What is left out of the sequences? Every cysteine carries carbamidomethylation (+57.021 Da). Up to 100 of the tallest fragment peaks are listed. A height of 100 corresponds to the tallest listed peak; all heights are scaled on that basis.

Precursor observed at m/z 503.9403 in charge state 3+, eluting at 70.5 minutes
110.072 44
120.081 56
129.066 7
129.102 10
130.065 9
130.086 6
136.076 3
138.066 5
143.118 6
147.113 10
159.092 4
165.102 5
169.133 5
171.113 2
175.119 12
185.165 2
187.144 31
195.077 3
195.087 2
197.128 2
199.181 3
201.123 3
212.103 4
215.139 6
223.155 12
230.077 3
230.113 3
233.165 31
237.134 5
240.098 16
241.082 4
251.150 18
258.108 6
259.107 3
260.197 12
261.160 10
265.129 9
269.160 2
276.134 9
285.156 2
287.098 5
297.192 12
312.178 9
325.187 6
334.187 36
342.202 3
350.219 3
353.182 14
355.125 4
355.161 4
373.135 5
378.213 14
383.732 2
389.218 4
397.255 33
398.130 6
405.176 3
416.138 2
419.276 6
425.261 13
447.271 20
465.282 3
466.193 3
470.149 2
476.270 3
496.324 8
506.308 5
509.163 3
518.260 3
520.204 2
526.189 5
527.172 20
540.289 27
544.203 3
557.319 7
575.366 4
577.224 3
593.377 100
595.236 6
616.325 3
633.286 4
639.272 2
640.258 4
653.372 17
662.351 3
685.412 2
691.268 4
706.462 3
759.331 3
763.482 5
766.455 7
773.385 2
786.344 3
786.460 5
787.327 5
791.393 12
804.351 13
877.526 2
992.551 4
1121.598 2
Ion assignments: 147.113 [y1 +K] | 260.197 [y2 +I] | 397.255 [y3 +H] | 496.324 [y4 +V] | 593.377 [y5 +P] | 297.192 [y5²⁺] | 706.462 [y6 +L] | 763.482 [y7 +G] | 877.526 [y8 +N] | 992.551 [y9 +D] | 1121.598 [y10 +E] | 261.160 [b2 +LF] | 389.218 [b3 +Q] | 518.260 [b4 +E] | 633.286 [b5 +D] | 804.351 [b7 +NG] | 129.102 [y1-H2O] | 130.086 [y1-NH3] | 616.325 [y11-H2O²⁺] | 786.344 [b7-H2O] | 787.327 [b7-NH3] | 233.165 [a2] | 143.118 [int GL-CO] | 169.133 [int PV-CO] | 171.113 [int GL] | 197.128 [int PV] | 223.155 [int HI-CO] | 230.077 [int DN] | 230.113 [int QE-CO] | 237.134 [int VH] | 240.098 [int QE-H2O] | 251.150 [int HI] | 258.108 [int QE] | 276.134 [int FQ] | 285.156 [int NGL] | 287.098 [int DNG] | 334.187 [int PVH] | 350.219 [int VHI] | 355.125 [int QED-H2O] | 373.135 [int QED] | 405.176 [int FQE] | 416.138 [int EDNG] | 447.271 [int LPVH] | 520.204 [int FQED] | 110.072 [imm(H)] | 120.081 [imm(F)]
Sequence: LFQEDNGLPVHIK
Probability correct: 99%
Modified residues: none
Elemental formula: C69H108N18O20
Theoretical neutral mass: 1508.7987 Da
Precursor error: +0.2 ppm
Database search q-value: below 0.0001
Observed mass: 1508.799 Da

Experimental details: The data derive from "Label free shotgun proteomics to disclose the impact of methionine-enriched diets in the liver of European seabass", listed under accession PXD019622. The sample originates from Dicentrarchus labrax. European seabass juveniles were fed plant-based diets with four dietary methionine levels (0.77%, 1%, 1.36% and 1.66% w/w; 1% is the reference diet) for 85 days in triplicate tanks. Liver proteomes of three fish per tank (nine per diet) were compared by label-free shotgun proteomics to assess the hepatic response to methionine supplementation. Sample details: material: liver; time: 85 days of feeding. The digesting enzyme was trypsin. What were the spectra measured on? Q Exactive.